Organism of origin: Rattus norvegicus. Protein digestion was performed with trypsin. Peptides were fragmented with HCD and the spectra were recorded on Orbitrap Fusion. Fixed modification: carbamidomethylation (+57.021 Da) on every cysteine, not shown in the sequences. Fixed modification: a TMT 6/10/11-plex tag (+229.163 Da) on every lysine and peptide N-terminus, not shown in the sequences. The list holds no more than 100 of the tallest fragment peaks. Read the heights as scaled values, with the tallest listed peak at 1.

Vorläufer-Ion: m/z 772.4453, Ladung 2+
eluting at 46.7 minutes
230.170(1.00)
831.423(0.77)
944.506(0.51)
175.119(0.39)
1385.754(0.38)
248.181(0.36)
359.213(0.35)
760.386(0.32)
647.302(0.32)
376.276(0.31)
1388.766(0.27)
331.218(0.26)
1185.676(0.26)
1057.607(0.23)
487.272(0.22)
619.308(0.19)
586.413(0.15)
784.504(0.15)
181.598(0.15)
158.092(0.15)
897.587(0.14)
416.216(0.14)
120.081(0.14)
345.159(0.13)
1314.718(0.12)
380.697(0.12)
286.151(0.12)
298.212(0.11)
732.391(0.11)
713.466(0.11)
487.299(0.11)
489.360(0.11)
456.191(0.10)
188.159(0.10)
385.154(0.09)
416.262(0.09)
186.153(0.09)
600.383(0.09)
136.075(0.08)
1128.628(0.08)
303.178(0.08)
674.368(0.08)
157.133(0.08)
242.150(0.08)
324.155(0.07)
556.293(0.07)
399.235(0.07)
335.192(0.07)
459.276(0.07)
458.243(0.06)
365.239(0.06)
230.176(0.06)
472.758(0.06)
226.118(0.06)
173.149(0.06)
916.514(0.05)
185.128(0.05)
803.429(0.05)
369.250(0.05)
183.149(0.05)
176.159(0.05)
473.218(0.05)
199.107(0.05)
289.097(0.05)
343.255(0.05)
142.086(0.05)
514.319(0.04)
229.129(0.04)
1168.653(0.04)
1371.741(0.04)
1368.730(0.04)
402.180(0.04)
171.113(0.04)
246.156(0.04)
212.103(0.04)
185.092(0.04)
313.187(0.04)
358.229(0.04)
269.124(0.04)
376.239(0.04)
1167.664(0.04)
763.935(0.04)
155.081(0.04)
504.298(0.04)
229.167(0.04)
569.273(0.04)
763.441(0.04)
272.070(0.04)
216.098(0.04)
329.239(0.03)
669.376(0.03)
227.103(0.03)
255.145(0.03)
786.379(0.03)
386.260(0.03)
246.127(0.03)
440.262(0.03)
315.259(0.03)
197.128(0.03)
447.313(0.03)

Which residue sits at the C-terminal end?
R = arginine.

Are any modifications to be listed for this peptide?
No reportable modification.

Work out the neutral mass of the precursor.
By the relation M = (m/z − 1.00728) × 2, M is 1542.876 Da.

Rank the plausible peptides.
{"EQCLALLALGAR": "near certain"}

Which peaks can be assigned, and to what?
157.133 (internal LA-CO), 158.092 (y1-NH3), 171.113 (internal LG), 175.119 (y1), 185.128 (internal LA), 229.129 (y2-NH3), 230.170 (tag ion), 242.150 (internal ALG), 246.156 (y2), 286.151 (y3-NH3), 289.097 (internal QC), 298.212 (internal LAL), 303.178 (y3), 313.187 (internal ALGA), 331.218 (a1), 345.159 (internal CLA), 359.213 (b1), 369.250 (internal ALLA), 399.235 (y4-NH3), 402.180 (internal QCL), 416.262 (y4), 458.243 (internal CLAL), 459.276 (a2), 473.218 (internal QCLA), 487.272 (b2), 487.299 (y5), 600.383 (y6), 619.308 (a3), 647.302 (b3), 713.466 (y7), 732.391 (a4), 760.386 (b4), 763.441 (p-H2O 2+), 763.935 (p-NH3 2+), 784.504 (y8), 803.429 (a5), 831.423 (b5), 897.587 (y9), 916.514 (a6), 944.506 (b6), 1128.628 (b8), 1168.653 (y11-NH3), 1185.676 (y11)

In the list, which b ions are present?
b1, b2, b3, b4, b5, b6 and b8.